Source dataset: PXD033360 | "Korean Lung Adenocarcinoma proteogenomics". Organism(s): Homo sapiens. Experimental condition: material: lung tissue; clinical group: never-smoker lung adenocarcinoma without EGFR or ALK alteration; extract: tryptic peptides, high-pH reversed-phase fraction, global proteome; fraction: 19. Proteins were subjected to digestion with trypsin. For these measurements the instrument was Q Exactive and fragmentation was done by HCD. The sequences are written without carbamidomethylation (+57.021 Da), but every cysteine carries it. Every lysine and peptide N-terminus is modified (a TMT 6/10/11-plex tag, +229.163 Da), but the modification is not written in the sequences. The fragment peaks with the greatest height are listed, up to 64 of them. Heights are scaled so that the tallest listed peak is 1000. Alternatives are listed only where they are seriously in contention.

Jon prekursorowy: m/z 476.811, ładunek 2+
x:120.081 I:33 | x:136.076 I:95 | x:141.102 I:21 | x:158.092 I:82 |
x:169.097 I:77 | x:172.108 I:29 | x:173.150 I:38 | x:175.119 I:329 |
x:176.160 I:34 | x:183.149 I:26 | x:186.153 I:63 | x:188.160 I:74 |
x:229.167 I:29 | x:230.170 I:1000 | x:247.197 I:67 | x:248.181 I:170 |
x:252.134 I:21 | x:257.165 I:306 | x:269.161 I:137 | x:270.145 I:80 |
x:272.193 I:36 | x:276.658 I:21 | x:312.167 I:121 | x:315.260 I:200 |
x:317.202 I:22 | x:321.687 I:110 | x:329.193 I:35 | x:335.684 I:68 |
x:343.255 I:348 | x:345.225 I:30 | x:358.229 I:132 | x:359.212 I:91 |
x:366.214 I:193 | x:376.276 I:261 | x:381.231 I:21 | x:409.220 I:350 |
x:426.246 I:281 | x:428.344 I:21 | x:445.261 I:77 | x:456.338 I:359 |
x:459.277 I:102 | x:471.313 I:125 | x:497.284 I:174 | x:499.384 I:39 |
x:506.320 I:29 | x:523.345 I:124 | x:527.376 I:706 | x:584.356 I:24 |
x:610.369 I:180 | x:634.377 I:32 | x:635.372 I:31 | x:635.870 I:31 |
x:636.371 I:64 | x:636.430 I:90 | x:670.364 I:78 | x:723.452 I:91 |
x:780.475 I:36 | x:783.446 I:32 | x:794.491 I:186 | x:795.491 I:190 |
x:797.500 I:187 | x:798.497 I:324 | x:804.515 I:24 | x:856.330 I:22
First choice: LLAPPGR 95%
Molecular formula: C41[13C]4H78N11[15N]O10
Measured neutral mass: 951.607 Da
Fragment matches:
mz,ion
158.092,y1-NH3+
175.119,y1+
230.170,tag ion
252.134,PPG internal
312.167,y3-NH3+
315.260,a1+
329.193,y3+
343.255,b1+
409.220,y4-NH3+
426.246,y4+
428.344,a2+
456.338,b2+
497.284,y5+
499.384,a3+
527.376,b3+
610.369,y6+